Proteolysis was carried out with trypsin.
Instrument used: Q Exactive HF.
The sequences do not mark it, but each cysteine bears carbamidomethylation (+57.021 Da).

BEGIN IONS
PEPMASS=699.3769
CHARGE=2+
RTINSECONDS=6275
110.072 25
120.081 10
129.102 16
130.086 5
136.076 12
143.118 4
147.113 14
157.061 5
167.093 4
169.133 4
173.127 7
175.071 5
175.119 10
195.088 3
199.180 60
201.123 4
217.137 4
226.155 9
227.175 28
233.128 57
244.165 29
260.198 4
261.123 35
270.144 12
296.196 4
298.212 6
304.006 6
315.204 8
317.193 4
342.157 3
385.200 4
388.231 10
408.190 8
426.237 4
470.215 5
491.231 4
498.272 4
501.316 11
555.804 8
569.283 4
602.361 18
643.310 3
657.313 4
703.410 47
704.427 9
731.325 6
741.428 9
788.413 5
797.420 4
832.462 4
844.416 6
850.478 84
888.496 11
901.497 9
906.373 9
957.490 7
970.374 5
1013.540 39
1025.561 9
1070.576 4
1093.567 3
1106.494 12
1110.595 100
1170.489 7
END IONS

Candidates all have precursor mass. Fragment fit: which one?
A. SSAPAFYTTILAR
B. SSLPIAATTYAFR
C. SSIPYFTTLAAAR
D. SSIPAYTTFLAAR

The answer is C.

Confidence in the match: secure
Peak annotations: 120.08: imm F | 136.08: imm Y | 157.06: b2-H2O | 173.13: internal SI-CO | 175.07: b2 | 175.12: y1 | 201.12: internal SI | 233.13: internal PY-CO | 261.12: internal PY | 270.14: b3-H2O | 317.19: y3 | 388.23: y4 | 408.19: internal PYF | 498.27: y9-H2O^2+ | 501.32: y5 | 555.80: y10^2+ | 602.36: y6 | 703.41: y7 | 832.46: y8-H2O | 850.48: y8 | 1013.54: y9 | 1093.57: y10-NH3 | 1110.60: y10